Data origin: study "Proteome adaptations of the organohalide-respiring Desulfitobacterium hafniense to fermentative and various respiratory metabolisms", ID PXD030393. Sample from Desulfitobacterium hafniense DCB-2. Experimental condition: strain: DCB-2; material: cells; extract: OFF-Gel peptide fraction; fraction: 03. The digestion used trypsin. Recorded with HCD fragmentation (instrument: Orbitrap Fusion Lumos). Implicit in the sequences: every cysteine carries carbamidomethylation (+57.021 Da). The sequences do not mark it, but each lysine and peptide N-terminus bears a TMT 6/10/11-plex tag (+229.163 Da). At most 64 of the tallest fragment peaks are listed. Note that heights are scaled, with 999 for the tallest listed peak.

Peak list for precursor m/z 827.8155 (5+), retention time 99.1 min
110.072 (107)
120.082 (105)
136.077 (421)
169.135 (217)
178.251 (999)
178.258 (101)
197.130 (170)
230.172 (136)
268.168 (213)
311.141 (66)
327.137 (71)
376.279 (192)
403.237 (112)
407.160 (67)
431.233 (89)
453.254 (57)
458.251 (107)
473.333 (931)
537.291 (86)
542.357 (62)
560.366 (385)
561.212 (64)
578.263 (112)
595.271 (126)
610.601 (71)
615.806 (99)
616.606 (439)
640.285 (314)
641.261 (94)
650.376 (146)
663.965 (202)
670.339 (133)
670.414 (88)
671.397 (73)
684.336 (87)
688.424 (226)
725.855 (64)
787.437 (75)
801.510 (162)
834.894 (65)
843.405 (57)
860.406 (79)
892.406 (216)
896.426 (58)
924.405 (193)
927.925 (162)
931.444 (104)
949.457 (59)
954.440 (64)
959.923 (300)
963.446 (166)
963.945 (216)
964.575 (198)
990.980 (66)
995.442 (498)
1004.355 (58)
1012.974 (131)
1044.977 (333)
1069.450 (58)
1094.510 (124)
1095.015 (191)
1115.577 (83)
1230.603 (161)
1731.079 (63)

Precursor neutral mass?
(m/z − 1.00728) × 5 = 4134.041 Da.

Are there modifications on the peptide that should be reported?
Yes. Modification entry: oxidation on M11 and oxidation on M12.

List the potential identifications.
SGYLHQAEDHM[Oxidation]M[Oxidation]ADAAVVPVAYYNEFYLQSPK (almost certain)

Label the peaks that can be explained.
110.072 Imm-H, 120.082 Imm-F, 136.077 Imm-Y, 169.135 int VP-CO, 197.130 int VP, 230.172 whole tag, 268.168 int PVA, 311.141 int FY, 327.137 int YY, 376.279 y1, 407.160 int YNE, 431.233 int PVAY, 458.251 b6^2, 473.333 y2, 537.291 b3, 542.357 y3-H2O, 560.366 y3, 578.263 b13^3, 615.806 b9^2, 616.606 b14^3, 640.285 b15^3, 650.376 b4, 663.965 b16^3, 670.414 y4-H2O, 671.397 y4-NH3, 684.336 b10^2, 688.424 y4, 787.437 b5, 801.510 y5, 924.405 b14^2, 959.923 b15^2, 964.575 y6, 995.442 b16^2, 1044.977 b17^2, 1094.510 b18^2, 1095.015 b18^2+i, 1115.577 b8, 1230.603 b9

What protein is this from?
Extracellular solute-binding protein family 5 (Dhaf_3016, B8FZX8), residues 493 to 524.

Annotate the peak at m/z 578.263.
The signal at m/z 578.263 is annotated b13^3: the first 13 residues (SGYLHQAEDHMMA), charge 3+.